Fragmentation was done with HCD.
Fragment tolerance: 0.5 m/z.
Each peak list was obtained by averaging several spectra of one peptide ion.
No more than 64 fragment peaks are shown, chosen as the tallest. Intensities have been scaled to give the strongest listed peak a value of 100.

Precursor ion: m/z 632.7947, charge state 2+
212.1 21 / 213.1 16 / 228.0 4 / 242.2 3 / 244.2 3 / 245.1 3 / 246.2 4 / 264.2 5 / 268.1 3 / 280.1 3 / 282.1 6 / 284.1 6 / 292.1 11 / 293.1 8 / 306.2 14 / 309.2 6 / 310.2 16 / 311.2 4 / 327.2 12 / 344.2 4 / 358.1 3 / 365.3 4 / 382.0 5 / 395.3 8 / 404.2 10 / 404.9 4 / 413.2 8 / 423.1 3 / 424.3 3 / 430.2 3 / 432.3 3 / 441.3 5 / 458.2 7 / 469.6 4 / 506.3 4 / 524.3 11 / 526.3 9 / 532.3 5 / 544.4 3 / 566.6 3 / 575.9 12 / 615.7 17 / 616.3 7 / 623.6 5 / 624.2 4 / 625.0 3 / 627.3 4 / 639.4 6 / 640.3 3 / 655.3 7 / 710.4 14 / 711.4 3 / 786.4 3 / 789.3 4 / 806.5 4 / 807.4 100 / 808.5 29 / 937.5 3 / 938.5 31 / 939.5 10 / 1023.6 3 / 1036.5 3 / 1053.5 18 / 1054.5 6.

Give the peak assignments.
395.3 is y3 +L[+6.0201]EK, 524.3 is y4 +E, 639.4 is y5 +D, 710.4 is y6 +A, 807.4 is y7 +P, 404.2 is y7^2, 938.5 is y8 +M, 1053.5 is y9 +D, 575.9 is y10^2 +P, 212.1 is b2 +NP, 327.2 is b3 +D, 458.2 is b4 +M, 506.3 is y4-H2O, 1036.5 is y9-NH3, 309.2 is b3-H2O, 310.2 is b3-NH3, 441.3 is b4-NH3, 430.2 is a4, 640.3 is y5 iso1, 711.4 is y6 iso1, 808.5 is y7 iso1, 939.5 is y8 iso1, 1054.5 is y9 iso1

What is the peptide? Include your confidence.
#1 NPDMPADEL[+6.0201]EK | 99%

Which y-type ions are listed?
y3, y4, y5, y6, y7, y8, y9 and y10.

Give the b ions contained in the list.
b2, b3 and b4.

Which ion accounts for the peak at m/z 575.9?
The peak at m/z 575.9 is the ion y10^2, which here means the last 10 residues (PDMPADELEK), charge 2+.

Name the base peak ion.
The m/z 807.4 peak is y7, meaning the last 7 residues (PADELEK), charge 1+.